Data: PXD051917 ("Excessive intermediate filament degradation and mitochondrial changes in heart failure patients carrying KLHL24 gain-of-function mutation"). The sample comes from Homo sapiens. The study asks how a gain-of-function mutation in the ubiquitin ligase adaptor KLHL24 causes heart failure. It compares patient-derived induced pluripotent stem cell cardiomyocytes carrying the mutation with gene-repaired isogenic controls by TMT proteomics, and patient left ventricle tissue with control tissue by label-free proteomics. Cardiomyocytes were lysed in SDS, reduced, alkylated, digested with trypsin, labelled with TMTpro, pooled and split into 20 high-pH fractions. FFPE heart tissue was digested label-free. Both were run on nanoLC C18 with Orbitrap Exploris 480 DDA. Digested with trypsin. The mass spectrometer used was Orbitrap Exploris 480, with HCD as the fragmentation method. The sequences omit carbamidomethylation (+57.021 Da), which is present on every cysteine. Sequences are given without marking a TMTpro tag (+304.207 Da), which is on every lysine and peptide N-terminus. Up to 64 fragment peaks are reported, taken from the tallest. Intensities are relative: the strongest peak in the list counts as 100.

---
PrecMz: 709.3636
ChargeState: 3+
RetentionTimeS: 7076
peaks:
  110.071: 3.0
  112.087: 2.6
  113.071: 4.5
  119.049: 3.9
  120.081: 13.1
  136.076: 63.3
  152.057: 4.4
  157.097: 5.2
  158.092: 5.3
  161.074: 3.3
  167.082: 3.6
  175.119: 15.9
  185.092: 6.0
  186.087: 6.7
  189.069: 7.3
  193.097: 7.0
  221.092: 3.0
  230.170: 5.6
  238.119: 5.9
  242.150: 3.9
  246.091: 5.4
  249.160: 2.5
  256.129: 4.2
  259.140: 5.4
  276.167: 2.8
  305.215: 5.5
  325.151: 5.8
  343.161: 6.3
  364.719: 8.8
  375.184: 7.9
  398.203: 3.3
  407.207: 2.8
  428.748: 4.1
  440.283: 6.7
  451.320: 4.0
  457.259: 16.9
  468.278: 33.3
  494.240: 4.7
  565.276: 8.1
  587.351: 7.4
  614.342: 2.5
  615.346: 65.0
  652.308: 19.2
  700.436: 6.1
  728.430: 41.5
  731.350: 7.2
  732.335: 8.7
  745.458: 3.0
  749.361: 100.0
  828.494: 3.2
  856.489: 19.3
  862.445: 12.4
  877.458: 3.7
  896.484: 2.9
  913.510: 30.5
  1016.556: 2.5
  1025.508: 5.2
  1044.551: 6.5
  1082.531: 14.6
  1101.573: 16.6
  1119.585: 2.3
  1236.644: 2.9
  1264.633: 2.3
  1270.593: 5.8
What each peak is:
175.119 y1
276.167 y2
407.207 y3
494.240 y4
565.276 y5
652.308 y6
749.361 y7
375.184 y7^2+
862.445 y8
1025.508 y9
1082.531 y10
1270.593 y12
468.278 b1
615.346 b2
728.430 b3
856.489 b4
913.510 b5
1044.551 b6
1101.573 b7
1264.633 b8
158.092 y1-NH3
259.140 y2-NH3
731.350 y7-H2O
732.335 y7-NH3
896.484 b5-NH3
440.283 a1
587.351 a2
700.436 a3
828.494 a4
1016.556 a6
1236.644 a8
157.097 internal-PS-CO
161.074 internal-GM-CO
167.082 internal-PS-H2O
185.092 internal-PS
186.087 internal-QG
189.069 internal-GM
193.097 internal-GY-CO
221.092 internal-GY
238.119 internal-PSA-H2O
242.150 internal-LQ
246.091 internal-GMG
256.129 internal-PSA
343.161 internal-PSAS
112.087 imm R-NH3
120.081 imm F
136.076 imm Y
305.215 cleaved tag
Call: YFLQGMGYIPSASMTR, 0.99
Elemental formula: C90[13C]7H149N21[15N]2O26S2 | Monoisotopic mass: 2125.0661 Da | Organism: Homo sapiens | Residues the ladder does not order: none